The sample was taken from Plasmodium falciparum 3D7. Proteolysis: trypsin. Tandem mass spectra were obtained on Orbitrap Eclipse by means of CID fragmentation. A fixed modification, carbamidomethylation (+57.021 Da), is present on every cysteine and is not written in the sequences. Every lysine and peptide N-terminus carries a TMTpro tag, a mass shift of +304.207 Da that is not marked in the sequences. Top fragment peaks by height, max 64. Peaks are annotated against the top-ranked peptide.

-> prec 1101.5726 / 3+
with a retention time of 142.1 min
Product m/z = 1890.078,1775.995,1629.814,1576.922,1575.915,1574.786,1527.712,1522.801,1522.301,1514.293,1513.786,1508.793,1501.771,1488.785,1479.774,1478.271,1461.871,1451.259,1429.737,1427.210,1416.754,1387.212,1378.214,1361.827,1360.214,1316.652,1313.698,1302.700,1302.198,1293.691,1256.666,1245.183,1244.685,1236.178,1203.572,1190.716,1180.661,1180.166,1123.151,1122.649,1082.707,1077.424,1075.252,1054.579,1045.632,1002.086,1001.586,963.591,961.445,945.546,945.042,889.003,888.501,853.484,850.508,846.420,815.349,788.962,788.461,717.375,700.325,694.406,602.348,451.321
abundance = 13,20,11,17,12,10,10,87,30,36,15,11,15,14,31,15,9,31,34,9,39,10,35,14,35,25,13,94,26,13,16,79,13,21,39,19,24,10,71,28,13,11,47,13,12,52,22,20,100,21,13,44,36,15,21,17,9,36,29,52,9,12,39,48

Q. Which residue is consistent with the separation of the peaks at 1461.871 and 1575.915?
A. Observed difference: 114.044. Matching residue: asparagine (N). Residue mass: 114.043.

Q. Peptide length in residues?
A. The peptide has 23 residues.

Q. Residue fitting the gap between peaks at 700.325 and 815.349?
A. Spacing 115.024 -> aspartate (D), residue mass 115.027.

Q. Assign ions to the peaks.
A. y1 451.321 | y3 694.406 | y4 850.508 | y5 963.591 | y7 1190.716 | y10 1461.871 | y11 1575.915 | y11^2 788.461 | y13 1775.995 | y13^2 888.501 | y14^2 945.042 | y15^2 1001.586 | y17^2 1122.649 | y18^2 1180.166 | y19^2 1244.685 | y20^2 1302.198 | b3 700.325 | b4 815.349 | b10 1527.712 | y6-NH3 1045.632 | y19-NH3^2 1236.178 | y20-NH3^2 1293.691 | b3-H3PO4 602.348 | b4-H3PO4 717.375 | b5-H3PO4 846.420 | b6-H3PO4 961.445 | b8-H3PO4 1203.572 | b9-H3PO4 1316.652 | b10-H3PO4 1429.737 | b12-H3PO4 1629.814 | y11^2+i 788.962 | y13^2+i 889.003 | y14^2+i 945.546 | y15^2+i 1002.086 | y17^2+i 1123.151 | y18^2+i 1180.661 | y11+i 1576.922

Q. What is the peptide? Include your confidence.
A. S(ph)LDDEDLELIAENTGIQVIRNEK 99%

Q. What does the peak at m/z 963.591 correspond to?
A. The peak at m/z 963.591 belongs to y5, i.e. the last 5 residues (IRNEK), charge 1+.

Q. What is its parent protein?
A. Transcription elongation factor SPT6, putative (PF3D7_1406200, Q8IM32), residues 358 to 380.

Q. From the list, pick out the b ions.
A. b3, b4 and b10.